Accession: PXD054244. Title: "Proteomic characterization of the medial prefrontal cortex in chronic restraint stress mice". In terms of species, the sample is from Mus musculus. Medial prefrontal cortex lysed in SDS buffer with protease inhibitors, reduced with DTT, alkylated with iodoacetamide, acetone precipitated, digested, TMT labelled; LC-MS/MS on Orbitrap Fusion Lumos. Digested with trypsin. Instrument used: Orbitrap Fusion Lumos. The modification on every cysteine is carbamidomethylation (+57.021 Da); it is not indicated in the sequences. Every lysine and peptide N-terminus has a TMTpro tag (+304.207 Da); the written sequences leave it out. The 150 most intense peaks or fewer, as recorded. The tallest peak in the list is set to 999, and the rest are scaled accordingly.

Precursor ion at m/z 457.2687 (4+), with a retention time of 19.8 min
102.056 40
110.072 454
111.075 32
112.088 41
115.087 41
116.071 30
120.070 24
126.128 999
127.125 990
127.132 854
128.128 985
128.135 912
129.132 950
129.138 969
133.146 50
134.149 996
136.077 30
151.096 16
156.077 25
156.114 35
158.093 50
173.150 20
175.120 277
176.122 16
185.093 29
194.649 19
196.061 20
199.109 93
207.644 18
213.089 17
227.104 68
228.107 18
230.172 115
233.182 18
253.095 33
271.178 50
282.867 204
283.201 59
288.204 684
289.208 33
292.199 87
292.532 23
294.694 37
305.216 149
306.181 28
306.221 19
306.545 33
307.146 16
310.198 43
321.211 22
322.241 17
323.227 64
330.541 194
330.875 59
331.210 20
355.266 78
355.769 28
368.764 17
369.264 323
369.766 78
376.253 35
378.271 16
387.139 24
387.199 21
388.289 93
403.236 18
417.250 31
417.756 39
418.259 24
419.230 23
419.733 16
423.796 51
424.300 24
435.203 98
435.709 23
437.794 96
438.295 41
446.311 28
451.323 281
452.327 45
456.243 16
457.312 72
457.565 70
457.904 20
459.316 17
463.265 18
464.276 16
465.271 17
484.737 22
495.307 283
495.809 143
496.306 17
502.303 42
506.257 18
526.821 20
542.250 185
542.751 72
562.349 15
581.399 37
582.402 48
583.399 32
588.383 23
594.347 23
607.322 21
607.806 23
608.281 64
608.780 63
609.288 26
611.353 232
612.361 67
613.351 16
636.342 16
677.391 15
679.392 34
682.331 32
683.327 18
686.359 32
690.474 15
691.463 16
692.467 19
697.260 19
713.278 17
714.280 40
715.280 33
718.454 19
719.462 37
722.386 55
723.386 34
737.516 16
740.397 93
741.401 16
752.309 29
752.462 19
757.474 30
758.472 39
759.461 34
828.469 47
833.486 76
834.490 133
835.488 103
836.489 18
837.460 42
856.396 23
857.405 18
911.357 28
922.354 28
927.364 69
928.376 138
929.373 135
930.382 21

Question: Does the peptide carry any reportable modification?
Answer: No reportable modification.

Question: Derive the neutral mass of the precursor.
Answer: It comes to 1825.046 Da, via (m/z − 1.00728) × 4.

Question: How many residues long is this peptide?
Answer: 7 residues in total.

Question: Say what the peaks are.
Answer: 126.13 tag reporter, 134.15 tag reporter, 127.13 tag reporter, 128.13 tag reporter, 129.14 tag reporter, 129.13 tag reporter, 128.14 tag reporter, 127.13 tag reporter, 110.07 immonium H, 369.26 b1^2, 495.31 b3^2, 451.32 y1, 611.35 y2, 330.54 b3^3, 305.22 whole tag, 495.81 b3^2 M+1, 437.79 b2^2, 740.40 y3, 292.20 b2^3, 369.77 b1^2 M+1, 612.36 y2 M+1, 330.88 b3^3 M+1, 722.39 y3-H2O, 133.15 tag reporter, 452.33 y1 M+1, 438.30 b2^2 M+1, 102.06 immonium E, 723.39 y3-H2O M+1, 111.08 immonium H M+1, 306.18 y2^2, 387.14 int(PEC), 292.53 b2^3 M+1, 419.23 y4^2, 331.21 b3^3 M+2, 306.22 whole tag M+1, 737.52 b1, 741.40 y3 M+1, 419.73 y4^2 M+1

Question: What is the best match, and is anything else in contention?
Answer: KHDPECK (prob. 0.99)

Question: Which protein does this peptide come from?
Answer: Coiled-coil domain-containing protein 50 (Ccdc50, Q810U5), residues 232 to 238.

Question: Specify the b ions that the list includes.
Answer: b1, b2 and b3.

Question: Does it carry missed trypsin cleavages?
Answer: 1, after K1.

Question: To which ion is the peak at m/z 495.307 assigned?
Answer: Ion: b3^2. m/z: 495.307. Corresponds to the first 3 residues (KHD), charge 2+.